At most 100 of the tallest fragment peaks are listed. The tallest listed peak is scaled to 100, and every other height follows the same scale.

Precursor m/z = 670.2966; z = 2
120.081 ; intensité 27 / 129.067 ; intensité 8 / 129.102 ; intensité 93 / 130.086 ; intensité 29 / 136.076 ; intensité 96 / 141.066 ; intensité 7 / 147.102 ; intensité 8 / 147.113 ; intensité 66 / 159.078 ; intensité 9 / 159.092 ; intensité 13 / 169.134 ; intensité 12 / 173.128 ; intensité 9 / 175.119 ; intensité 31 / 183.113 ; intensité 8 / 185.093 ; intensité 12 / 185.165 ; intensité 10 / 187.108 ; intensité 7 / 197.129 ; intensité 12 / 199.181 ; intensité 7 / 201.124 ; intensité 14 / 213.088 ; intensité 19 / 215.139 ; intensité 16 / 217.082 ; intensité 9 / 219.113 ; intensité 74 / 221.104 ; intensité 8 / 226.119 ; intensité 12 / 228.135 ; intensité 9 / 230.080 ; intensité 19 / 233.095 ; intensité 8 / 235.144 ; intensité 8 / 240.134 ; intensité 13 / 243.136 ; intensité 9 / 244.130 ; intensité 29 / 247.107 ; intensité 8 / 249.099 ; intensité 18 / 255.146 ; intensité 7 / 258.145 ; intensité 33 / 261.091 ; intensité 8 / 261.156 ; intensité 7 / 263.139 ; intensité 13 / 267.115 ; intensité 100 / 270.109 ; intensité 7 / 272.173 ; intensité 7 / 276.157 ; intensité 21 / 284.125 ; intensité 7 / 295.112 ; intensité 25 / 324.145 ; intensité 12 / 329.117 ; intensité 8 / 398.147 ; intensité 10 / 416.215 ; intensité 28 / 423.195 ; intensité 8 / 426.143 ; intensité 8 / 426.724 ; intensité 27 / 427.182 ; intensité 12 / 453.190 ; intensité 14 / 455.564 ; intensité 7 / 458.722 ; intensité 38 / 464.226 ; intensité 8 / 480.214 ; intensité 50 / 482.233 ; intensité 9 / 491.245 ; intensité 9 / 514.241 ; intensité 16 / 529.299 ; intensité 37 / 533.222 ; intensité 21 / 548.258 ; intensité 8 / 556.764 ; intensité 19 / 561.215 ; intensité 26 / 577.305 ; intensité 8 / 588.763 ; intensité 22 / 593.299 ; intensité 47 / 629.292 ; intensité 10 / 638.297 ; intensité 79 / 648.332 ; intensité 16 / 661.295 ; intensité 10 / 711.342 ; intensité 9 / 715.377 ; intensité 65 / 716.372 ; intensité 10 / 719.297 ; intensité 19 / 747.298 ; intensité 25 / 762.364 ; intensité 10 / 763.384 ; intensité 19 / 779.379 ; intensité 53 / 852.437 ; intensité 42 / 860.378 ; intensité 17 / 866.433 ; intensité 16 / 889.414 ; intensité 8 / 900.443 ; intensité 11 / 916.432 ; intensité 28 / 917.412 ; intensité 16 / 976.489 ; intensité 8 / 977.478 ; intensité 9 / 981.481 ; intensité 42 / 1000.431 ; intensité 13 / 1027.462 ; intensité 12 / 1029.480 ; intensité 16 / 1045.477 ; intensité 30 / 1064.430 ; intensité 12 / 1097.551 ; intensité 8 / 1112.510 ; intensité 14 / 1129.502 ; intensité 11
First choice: YMEHWLGM[Oxidation]EK 0.99
Chemical formula: C60H86N14O17S2
Monoisotopic mass: 1338.5737 Da
Error: +3.7 ppm
Backbone bonds with an ion: 9 of 9
Labelled peaks: y1-H2O (129.102), y1-NH3 (130.086), Y immonium (136.076), y1 (147.113), W immonium (159.092), y2-H2O (258.145), a2 (267.115), y2 (276.157), b2 (295.112), y4-CH4SO (416.215), y3 (423.195), y7-CH4SO++ (426.724), internal-EHW (453.190), y7++ (458.722), y4 (480.214), y8-H2O++ (514.241), y5-CH4SO (529.299), a4 (533.222), y9-CH4SO++ (556.764), b4 (561.215), y9++ (588.763), y5 (593.299), precursor-CH4SO++ (638.297), precursor-H2O++ (661.295), y6-CH4SO (715.377), a5 (719.297), b5 (747.298), y6-NH3 (762.364), y6 (779.379), y7-CH4SO (852.437), b6 (860.378), y7 (916.432), b7 (917.412), y8-CH4SO (981.481), y8-H2O (1027.462), y8 (1045.477), b8 (1064.430)

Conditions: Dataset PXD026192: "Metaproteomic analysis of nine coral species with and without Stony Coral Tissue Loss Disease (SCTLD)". The protein sample was treated with trypsin for digestion. Instrument | Orbitrap Fusion Lumos.